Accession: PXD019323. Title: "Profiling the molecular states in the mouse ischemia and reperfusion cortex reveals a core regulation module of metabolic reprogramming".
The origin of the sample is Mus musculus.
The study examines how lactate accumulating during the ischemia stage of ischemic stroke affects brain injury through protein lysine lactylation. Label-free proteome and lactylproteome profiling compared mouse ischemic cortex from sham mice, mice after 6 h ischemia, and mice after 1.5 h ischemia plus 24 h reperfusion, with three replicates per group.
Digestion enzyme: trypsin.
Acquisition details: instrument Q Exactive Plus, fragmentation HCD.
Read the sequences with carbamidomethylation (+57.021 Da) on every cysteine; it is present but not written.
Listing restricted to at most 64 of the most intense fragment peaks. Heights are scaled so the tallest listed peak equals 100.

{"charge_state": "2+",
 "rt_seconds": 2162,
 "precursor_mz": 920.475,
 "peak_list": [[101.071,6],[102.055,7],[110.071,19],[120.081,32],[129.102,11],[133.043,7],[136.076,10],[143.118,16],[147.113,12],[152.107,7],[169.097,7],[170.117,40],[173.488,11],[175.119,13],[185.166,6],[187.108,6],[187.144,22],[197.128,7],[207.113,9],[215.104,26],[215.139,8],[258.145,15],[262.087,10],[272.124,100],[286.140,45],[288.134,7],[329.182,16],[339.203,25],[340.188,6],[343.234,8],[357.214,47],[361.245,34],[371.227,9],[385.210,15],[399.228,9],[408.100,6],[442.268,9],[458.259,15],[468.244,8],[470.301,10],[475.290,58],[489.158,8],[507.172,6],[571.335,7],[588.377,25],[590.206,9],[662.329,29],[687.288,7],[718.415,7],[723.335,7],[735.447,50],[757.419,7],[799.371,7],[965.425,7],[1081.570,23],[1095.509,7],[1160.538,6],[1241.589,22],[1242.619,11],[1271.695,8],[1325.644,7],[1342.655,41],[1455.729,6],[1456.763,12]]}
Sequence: VDGLLTCCSVFINK[hydroxyisobutyryl]K, probability 0.90
Modifications: hydroxyisobutyrylation on K14
Formula: C80H134N20O25S2
Calculated mass: 1838.9270 Da
Neutral mass: 1838.935 Da
Residues whose order the peaks leave open: V1-D2, C8-V10
Marked peaks:
- imm. F, 120.081
- y1-H2O, 129.102
- imm. C(cam), 133.043
- y1, 147.113
- a2, 187.108
- LT-CO internal, 187.144
- LT-H2O internal, 197.128
- b2, 215.104
- LT internal, 215.139
- TC internal, 262.087
- b3, 272.124
- DGL internal, 286.140
- NK[hydroxyisobutyryl] internal, 329.182
- y2-H2O, 343.234
- a4, 357.214
- y2, 361.245
- b4, 385.210
- DGLL internal, 399.228
- CCS internal, 408.100
- INK[hydroxyisobutyryl] internal, 442.268
- y3-NH3, 458.259
- y3, 475.290
- CCSV internal, 507.172
- y4, 588.377
- y5-NH3, 718.415
- y5, 735.447
- y8, 1081.570
- y9, 1241.589
- y10-NH3, 1325.644
- y10, 1342.655
- y11, 1455.729